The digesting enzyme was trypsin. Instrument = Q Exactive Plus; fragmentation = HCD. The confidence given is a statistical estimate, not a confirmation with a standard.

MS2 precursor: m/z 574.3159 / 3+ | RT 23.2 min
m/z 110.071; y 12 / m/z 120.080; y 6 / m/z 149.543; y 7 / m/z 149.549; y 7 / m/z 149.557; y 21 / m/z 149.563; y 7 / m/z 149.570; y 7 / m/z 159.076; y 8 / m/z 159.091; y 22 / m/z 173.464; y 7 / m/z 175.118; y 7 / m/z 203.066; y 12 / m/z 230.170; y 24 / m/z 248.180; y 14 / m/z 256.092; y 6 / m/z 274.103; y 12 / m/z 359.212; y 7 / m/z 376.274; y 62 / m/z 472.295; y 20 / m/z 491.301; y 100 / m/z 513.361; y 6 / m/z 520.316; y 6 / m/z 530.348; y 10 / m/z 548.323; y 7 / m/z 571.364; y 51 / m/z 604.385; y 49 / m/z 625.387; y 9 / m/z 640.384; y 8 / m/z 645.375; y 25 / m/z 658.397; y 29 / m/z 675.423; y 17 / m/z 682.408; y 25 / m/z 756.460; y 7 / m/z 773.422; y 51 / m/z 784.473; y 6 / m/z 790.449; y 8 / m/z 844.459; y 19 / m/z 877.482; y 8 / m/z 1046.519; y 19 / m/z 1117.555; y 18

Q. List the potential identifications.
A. {"(+229.16)-ELVSN(+0.98)ASDALDK(+229.16)": 0.99}

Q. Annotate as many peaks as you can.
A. 159.076 int AS, 203.066 int SN(+0.98), 230.170 cleaved tag, 256.092 int SN(+0.98)A-H2O, 274.103 int SN(+0.98)A, 359.212 b1, 376.274 y1, 472.295 b2, 491.301 y2, 571.364 b3, 604.385 y3, 640.384 b4-H2O, 658.397 b4, 675.423 y4, 773.422 b5, 790.449 y5, 844.459 b6, 877.482 y6, 1046.519 b8, 1117.555 b9

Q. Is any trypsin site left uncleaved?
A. None.